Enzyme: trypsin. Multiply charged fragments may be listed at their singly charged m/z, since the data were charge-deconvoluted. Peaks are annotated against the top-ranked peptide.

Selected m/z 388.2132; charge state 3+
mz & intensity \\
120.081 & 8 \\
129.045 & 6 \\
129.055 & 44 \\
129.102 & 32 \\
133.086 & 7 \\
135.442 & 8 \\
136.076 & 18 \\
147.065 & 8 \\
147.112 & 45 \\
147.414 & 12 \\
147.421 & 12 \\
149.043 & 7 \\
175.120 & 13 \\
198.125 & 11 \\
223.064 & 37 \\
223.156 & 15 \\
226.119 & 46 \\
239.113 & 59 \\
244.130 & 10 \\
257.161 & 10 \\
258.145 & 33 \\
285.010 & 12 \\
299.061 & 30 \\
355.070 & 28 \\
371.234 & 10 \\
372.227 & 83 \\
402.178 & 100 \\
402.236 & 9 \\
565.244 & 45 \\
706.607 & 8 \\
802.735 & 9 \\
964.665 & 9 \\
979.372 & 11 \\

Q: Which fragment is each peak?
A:
y1-18: 129.102
imm(Y): 136.076
y1: 147.112
PQ-28 internal: 198.125
PQ internal: 226.119
b2: 239.113
y2-18: 257.161
y2-17: 258.145
y3: 372.227
b3: 402.178
b4: 565.244

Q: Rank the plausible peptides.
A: THYYILPQK, probability 98%

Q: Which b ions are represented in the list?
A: b2, b3 and b4.

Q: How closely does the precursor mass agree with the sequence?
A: Referenced to the computed m/z of 388.2134, the error is -0.4 ppm.